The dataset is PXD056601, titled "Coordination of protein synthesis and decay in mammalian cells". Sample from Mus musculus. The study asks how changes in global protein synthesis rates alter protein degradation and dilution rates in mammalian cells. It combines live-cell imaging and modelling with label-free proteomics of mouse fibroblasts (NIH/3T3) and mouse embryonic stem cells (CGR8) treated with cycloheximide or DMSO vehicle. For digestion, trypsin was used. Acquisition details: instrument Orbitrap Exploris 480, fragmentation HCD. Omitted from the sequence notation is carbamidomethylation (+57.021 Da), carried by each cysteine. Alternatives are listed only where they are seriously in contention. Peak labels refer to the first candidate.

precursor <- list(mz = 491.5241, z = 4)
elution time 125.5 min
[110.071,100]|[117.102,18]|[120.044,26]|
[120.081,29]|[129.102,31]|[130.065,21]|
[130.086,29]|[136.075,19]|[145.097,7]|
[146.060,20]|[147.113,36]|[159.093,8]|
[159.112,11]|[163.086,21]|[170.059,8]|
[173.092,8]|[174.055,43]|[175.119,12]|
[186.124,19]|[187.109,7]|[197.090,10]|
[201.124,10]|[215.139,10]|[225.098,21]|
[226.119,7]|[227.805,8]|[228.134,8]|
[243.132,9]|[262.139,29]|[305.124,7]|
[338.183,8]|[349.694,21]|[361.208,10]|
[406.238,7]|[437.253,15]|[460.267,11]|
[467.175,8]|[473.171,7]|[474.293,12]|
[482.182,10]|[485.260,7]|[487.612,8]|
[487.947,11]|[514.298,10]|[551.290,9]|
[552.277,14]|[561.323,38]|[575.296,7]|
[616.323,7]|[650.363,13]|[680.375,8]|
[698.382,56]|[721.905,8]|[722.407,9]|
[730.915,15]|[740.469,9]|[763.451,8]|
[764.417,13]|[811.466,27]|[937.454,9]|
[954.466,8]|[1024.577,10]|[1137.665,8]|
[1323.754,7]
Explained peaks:
* 110.071 = H immonium
* 129.102 = y1-H2O
* 130.086 = y1-NH3
* 147.113 = y1
* 159.093 = W immonium
* 159.112 = SV-CO internal
* 187.109 = SV internal
* 201.124 = SL internal
* 225.098 = HS internal
* 228.134 = LN internal
* 262.139 = y2
* 305.124 = W[Trp->Kynurenin]N internal
* 338.183 = LHS internal
* 349.694 = y6++
* 361.208 = y3
* 406.238 = y7++
* 437.253 = HSVL internal
* 474.293 = y4
* 487.612 = y13+++
* 487.947 = y13+++ iso1
* 561.323 = y5
* 680.375 = y6-H2O
* 698.382 = y6
* 721.905 = y13-H2O++
* 722.407 = y13-NH3++
* 730.915 = y13++
* 811.466 = y7
* 1024.577 = y9
* 1137.665 = y10
* 1323.754 = y12
Call: VW[Trp->Kynurenin]NVHSVLNVLHSLVDK, 85%
PTMs: oxidation to kynurenine on W2
Precursor mass error: -0.7 ppm
Share of listed intensity explained: 56%
Backbone bonds with an ion: 11 of 16
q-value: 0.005
Source protein: Eukaryotic translation initiation factor 3 subunit L (Eif3l, Q8QZY1)
Residues whose order the peaks leave open: V1-V4, S6-V7, N9-V10